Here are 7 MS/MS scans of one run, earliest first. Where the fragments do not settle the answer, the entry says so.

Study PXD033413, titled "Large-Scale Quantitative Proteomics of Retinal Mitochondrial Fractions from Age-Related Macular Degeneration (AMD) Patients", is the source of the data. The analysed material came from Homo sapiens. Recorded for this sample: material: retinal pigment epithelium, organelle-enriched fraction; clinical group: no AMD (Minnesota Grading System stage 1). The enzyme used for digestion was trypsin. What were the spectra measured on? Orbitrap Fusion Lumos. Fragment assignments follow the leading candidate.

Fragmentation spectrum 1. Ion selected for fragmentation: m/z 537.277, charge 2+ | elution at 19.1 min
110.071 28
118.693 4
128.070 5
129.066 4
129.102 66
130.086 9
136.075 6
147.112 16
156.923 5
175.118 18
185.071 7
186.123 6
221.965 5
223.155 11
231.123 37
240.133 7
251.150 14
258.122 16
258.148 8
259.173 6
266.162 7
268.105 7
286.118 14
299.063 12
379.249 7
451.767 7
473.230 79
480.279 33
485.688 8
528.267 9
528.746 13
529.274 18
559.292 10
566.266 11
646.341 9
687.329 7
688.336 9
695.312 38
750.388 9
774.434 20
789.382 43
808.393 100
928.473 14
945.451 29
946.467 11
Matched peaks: 175.12 (y1), 566.27 (y4), 695.31 (y5), 808.39 (y6), 945.45 (y7), 473.23 (y7^2), 266.16 (b2), 379.25 (b3), 528.27 (p-18^2), 223.16 (internal-HL-28), 251.15 (internal-HL), 110.07 (Imm-H), 136.08 (Imm-Y)
Possible sequences:
1) KHLENNYR, probability 99%
Mods: none
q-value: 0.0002
Observed mass: 1072.539 Da
Residues the ladder does not order: N5-Y7

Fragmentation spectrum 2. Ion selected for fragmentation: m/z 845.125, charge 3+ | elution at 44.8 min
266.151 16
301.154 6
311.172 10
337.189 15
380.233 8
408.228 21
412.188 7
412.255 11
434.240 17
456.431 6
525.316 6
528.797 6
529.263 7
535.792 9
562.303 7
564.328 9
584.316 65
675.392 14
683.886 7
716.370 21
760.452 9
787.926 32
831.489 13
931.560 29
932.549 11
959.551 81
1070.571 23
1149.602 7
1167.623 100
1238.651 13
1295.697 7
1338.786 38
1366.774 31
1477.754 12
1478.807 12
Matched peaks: 716.37 (y8), 408.23 (y9^2), 1070.57 (y12), 535.79 (y12^2), 1167.62 (y13), 584.32 (y13^2), 1238.65 (y14), 1477.75 (y17), 787.93 (y18^2), 564.33 (b6), 760.45 (b8), 831.49 (b9), 959.55 (b10), 528.80 (b11^2), 1366.77 (b15), 683.89 (b15^2), 1149.60 (y13-18), 931.56 (a10), 266.15 (internal-PAP), 301.15 (internal-SAAA), 311.17 (internal-PAAA), 337.19 (internal-PPAA)
Possible sequences:
1) AAPRPAPVAQPPAAAPPSAVGSSAAAPR, probability 90%
Mods: none
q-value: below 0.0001
Observed mass: 2532.353 Da
Residues the ladder does not order: A1-A6, P7-V8, P12-A14, P17-A19, G21-R28

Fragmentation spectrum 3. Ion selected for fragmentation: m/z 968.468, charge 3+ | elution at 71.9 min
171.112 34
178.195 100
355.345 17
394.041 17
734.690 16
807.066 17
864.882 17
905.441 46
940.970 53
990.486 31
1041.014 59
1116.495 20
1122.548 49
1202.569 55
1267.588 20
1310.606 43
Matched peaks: 905.44 (y15^2), 940.97 (y16^2), 990.49 (y17^2), 1041.01 (y18^2), 1122.55 (y19^2), 1202.57 (y20^2), 1310.61 (y22^2), 171.11 (b2)
Possible sequences:
1) VALSEC(cam)YTVASVAEMPQNYRPHPQR, probability 90%
Mods: carbamidomethylation on C6
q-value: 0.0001
Observed mass: 2902.382 Da
Residues the ladder does not order: V1-A2, S4-E5, S11-R25

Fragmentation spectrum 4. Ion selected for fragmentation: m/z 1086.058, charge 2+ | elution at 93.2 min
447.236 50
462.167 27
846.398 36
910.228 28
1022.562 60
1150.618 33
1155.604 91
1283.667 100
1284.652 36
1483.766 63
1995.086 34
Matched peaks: 447.24 (y5), 846.40 (y9), 1155.60 (y12), 1283.67 (y14), 1483.77 (y16)
Possible sequences:
1) IM(ox)DQAITVGAPVIGLNDSGGAR, probability 60%
Observed mass: 2170.101 Da

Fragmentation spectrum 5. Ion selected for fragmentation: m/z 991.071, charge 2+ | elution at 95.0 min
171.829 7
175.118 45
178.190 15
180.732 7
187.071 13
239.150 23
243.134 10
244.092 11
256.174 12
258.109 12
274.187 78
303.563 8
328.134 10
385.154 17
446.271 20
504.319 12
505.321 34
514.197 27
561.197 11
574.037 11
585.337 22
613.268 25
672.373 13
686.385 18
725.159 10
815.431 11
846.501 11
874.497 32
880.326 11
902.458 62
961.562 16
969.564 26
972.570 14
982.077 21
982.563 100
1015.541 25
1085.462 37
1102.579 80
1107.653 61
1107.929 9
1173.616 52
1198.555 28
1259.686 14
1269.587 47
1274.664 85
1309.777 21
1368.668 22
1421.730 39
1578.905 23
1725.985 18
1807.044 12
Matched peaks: 175.12 (y1), 446.27 (y4), 672.37 (y6), 1107.65 (y10), 1578.91 (y14), 1725.99 (y15), 256.17 (b2), 874.50 (b7), 1309.78 (b11), 1807.04 (b16), 239.15 (b2-17), 846.50 (a7), 982.08 (p-18^2), 982.56 (p-17^2)
Possible sequences:
1) VRFPNLFPPLKPETVAR, probability 90%
Mods: none
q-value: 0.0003
Observed mass: 1980.127 Da
Residues the ladder does not order: V1-R2, P4-F7, P8-K11, P12-E13, T14-A16
Probable second peptide in the scan: ADMDQFTASISETPVDVR/2 at m/z 991.46, with 187.07 (b2), 274.19 (y2), 561.20 (b5), 585.34 (y5), 686.39 (y6), 815.43 (y7), 902.46 (y8), 1015.54 (y9), 1102.58 (y10), 1173.62 (y11), 1274.66 (y12), 1421.73 (y13)

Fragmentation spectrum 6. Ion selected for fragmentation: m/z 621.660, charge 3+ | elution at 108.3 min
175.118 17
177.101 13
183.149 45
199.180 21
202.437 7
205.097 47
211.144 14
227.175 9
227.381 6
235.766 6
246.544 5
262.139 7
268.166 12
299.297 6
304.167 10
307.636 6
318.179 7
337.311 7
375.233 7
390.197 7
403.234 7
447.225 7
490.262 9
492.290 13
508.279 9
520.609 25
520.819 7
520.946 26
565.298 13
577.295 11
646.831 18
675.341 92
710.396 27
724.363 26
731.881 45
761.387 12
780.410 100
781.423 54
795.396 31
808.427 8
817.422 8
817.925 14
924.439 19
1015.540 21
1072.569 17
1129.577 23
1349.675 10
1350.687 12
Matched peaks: 175.12 (y1), 492.29 (y4), 710.40 (y6), 781.42 (y7), 1015.54 (y9), 508.28 (y9^2), 1072.57 (y10), 1129.58 (y11), 565.30 (y11^2), 646.83 (y12^2), 1349.68 (y13), 675.34 (y13^2), 731.88 (y14^2), 780.41 (y15^2), 520.61 (y15^3), 205.10 (b2), 304.17 (b3), 577.30 (b12^2), 795.40 (b16^2), 177.10 (a2), 183.15 (internal-PL-28), 211.14 (internal-PL), 268.17 (internal-PLG), 318.18 (internal-FAV), 520.95 (y15^3 13C), 1350.69 (y13 13C)
Possible sequences:
1) FGVPLGYGGPHAAFFAVR, probability 99%
Mods: none
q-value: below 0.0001
Observed mass: 1861.958 Da
Residues the ladder does not order: F1-G2, P10-H11, A13-F14, F15-A16

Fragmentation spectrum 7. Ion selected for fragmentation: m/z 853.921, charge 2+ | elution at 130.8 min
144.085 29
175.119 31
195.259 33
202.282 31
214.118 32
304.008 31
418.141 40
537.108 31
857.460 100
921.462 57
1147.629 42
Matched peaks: 175.12 (y1), 921.46 (y8), 1147.63 (y10), 214.12 (b3), 857.46 (y8-64), 418.14 (internal-AAC(cam)D)
Possible sequences:
1) AAAAC(cam)DLLGC(cam)LGM(ox)VIR, probability 90%
Mods: carbamidomethylation on C5, carbamidomethylation on C10 and oxidation on M13
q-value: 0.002
Observed mass: 1705.827 Da
Residues the ladder does not order: A4-D6, G9-I15